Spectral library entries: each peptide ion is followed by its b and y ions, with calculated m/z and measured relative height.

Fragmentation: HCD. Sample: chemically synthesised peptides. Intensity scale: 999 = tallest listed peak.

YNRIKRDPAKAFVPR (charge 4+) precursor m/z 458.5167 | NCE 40
136.589 15 y2(2+)
175.119 567 y1
186.124 49 y3(2+)
259.658 10 y4(2+)
272.172 999 y2
278.114 44 b2
316.179 23 b7(3+)
359.224 34 y6(2+)
371.240 470 y3
372.209 6 b9(3+)
386.224 12 y10(3+)
394.742 19 y7(2+)
414.907 10 b10(3+)
416.251 131 b6(2+)
434.215 105 b3
438.586 136 b11(3+)
443.269 24 y8(2+)
473.764 870 b7(2+)
487.609 15 b12(3+)
500.782 8 y9(2+)
518.309 816 y4
522.291 80 b8(2+)
556.665 10 y14(3+)
557.809 226 b9(2+)
589.346 580 y5
621.857 295 b10(2+)
657.375 67 b11(2+)
675.394 52 b5
717.441 105 y6
730.910 26 b12(2+)
780.444 8 b13(2+)
788.478 45 y7
831.495 10 b6
885.531 10 y8
946.522 17 b7
1000.557 10 y9

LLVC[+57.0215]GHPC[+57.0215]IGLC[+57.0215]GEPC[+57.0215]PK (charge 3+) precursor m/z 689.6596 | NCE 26
147.113 7 y1
227.175 318 b2
244.166 62 y2
326.244 35 b3
424.175 74 y7(2+)
501.249 167 y4
525.765 9 b9(2+)
554.276 50 b10(2+)
610.818 10 b11(2+)
630.292 15 y5
680.355 84 b6
687.313 148 y6
694.312 94 y12(2+)
762.841 13 y13(2+)
791.352 82 y14(2+)
847.344 191 y7
871.367 356 y15(2+)
920.902 999 y16(2+)
960.428 35 y8
977.444 152 y17(2+)
1017.449 81 y9
1050.522 16 b9
1107.544 60 b10
1130.533 12 y10
1220.628 55 b11
1387.617 73 y12

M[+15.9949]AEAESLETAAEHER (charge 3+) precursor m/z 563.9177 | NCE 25
175.119 105 y1
219.080 399 b2
304.162 57 y2
321.154 47 y5(2+)
348.122 223 b3
356.672 74 y6(2+)
407.196 175 y7(2+)
419.159 60 b4
441.220 88 y3
471.717 129 y8(2+)
528.259 64 y9(2+)
548.202 37 b5
570.263 168 y4
571.775 322 y10(2+)
635.234 54 b6
636.297 290 y11(2+)
641.300 268 y5
671.815 570 y12(2+)
712.337 175 y6
736.337 999 y13(2+)
748.318 34 b7
771.855 228 y14(2+)
813.385 305 y7
877.361 69 b8
942.428 156 y8
1055.512 54 y9
1142.544 32 y10

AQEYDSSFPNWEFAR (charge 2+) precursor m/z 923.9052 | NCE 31
175.119 110 y1
200.103 437 b2
246.156 44 y2
329.146 234 b3
393.224 121 y3
522.267 87 y4
708.346 52 y5
822.389 48 y6
919.442 999 y7
1066.510 280 y8
1153.542 226 y9
1240.575 337 y10
1355.601 351 y11
1518.665 201 y12
1647.707 200 y13

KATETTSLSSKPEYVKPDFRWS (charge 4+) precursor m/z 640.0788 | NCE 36
106.050 94 y1
200.139 117 b2
292.129 24 y2
301.187 42 b3
404.193 459 y6(2+)
430.230 64 b4
448.230 42 y3
454.237 12 b13(3+)
460.240 26 b9(2+)
468.240 118 y7(2+)
475.238 55 y11(3+)
531.277 69 b5
575.958 21 y14(3+)
595.299 814 y4
599.306 78 y9(2+)
632.325 70 b6
663.828 35 y10(2+)
676.346 23 y17(3+)
680.851 41 b13(2+)
710.029 23 y18(3+)
710.326 198 y5
712.354 389 y11(2+)
719.357 123 b7
762.383 45 b14(2+)
776.401 80 y12(2+)
807.378 999 y6
810.404 35 y21(3+)
811.917 38 b15(2+)
819.917 52 y13(2+)
832.441 105 b8
863.433 257 y14(2+)
919.473 88 b9
919.975 46 y15(2+)
935.473 178 y7
963.491 80 y16(2+)
1006.505 38 b10
1014.015 26 y17(2+)
1034.542 65 y8
1055.539 21 b19(2+)
1064.539 34 y18(2+)
1134.600 27 b11
1197.605 39 y9
1423.700 45 y11

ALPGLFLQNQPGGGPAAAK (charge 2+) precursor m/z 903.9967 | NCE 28
147.113 39 y1
185.128 20 b2
218.150 46 y2
289.187 27 y3
339.203 26 b4
452.287 35 b5
457.277 16 y5
514.298 20 y6
571.320 15 y7
599.355 34 b6
628.341 14 y8
712.439 24 b7
725.394 295 y9
811.936 999 y17(2+)
840.498 19 b8
853.453 41 y10
967.496 125 y11
1082.599 38 b10
1095.554 101 y12
1208.638 101 y13
1355.707 77 y14